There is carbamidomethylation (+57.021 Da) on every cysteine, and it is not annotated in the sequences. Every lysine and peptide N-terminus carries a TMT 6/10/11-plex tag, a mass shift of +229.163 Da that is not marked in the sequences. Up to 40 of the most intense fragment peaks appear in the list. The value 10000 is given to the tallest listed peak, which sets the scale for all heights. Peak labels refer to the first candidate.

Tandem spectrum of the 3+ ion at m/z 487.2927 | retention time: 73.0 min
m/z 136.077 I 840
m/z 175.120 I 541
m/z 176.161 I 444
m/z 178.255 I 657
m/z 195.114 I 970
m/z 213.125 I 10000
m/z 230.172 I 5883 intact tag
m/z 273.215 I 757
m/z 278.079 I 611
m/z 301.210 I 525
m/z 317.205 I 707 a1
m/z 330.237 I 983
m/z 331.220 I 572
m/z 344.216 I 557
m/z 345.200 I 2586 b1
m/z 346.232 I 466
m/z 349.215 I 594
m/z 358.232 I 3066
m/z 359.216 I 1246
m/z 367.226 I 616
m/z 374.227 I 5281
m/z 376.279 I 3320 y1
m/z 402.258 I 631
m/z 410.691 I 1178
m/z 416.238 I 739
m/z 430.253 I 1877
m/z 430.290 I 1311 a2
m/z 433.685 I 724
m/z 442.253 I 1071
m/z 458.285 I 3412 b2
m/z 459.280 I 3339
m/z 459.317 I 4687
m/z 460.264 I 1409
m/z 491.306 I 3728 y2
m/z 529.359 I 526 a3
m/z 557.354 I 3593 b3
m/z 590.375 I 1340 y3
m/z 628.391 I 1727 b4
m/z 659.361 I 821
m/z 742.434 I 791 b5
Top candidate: DLVANQVDK
Confidence in the match: 99%
Modifications: only the fixed ones | Calculated monoisotopic mass: 1458.8448 Da | Mass error: +7.9 ppm | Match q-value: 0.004 | Organism: Desulfitobacterium hafniense | Observed mass: 1458.856 Da

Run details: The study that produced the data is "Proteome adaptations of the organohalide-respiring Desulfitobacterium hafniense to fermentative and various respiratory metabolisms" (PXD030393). Biological source: Desulfitobacterium hafniense DCB-2. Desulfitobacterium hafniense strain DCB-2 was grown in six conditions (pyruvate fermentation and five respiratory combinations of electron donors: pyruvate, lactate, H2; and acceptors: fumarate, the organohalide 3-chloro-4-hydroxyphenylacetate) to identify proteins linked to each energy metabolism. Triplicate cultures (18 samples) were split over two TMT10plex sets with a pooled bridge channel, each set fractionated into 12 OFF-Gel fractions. The protease here was trypsin. Instrument = Orbitrap Fusion Lumos; fragmentation = HCD.